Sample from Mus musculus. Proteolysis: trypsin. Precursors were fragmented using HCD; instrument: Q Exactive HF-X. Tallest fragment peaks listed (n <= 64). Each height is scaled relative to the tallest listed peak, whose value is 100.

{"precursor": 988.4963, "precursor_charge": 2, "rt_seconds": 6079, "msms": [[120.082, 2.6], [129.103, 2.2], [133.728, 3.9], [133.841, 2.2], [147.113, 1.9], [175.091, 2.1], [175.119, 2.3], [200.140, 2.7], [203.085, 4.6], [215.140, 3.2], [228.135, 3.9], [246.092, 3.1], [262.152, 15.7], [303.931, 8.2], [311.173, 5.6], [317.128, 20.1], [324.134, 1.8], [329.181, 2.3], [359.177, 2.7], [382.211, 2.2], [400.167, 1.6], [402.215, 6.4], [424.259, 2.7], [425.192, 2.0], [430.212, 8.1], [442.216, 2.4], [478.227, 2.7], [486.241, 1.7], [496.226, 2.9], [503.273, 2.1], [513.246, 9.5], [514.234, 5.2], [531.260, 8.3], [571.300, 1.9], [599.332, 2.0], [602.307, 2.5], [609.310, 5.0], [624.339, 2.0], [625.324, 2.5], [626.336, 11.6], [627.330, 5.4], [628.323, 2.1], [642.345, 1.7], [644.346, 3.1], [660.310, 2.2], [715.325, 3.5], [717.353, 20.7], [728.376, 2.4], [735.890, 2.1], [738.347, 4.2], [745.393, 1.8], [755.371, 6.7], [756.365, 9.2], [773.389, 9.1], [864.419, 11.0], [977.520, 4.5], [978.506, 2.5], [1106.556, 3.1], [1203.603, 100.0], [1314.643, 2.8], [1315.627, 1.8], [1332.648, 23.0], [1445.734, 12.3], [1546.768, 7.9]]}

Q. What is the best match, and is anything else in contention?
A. AMNLTLEPEIFPAATDSR (prob. 0.99)

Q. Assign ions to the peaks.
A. imm. F (120.082), a2 (175.091), y1 (175.119), int. NL-CO (200.140), b2 (203.085), int. LT (215.140), int. NL (228.135), int. MN (246.092), y2 (262.152), int. NLT-H2O (311.173), b3 (317.128), int. NLT (329.181), int. MNL (359.177), a4 (402.215), b4 (430.212), y4 (478.227), b5-H2O (513.246), b5-NH3 (514.234), b5 (531.260), y11++ (602.307), b6-H2O (626.336), b6 (644.346), y7 (717.353), a7 (745.393), b7-H2O (755.371), b7-NH3 (756.365), b7 (773.389), y8 (864.419), y10 (1106.556), y11 (1203.603), y12-H2O (1314.643), y12-NH3 (1315.627), y12 (1332.648), y13 (1445.734), y14 (1546.768)

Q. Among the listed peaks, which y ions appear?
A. y1, y2, y4, y7, y8, y10, y11, y12, y13 and y14.

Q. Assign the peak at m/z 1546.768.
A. At m/z 1546.768 the ion is y14, which denotes the last 14 residues (TLEPEIFPAATDSR), charge 1+.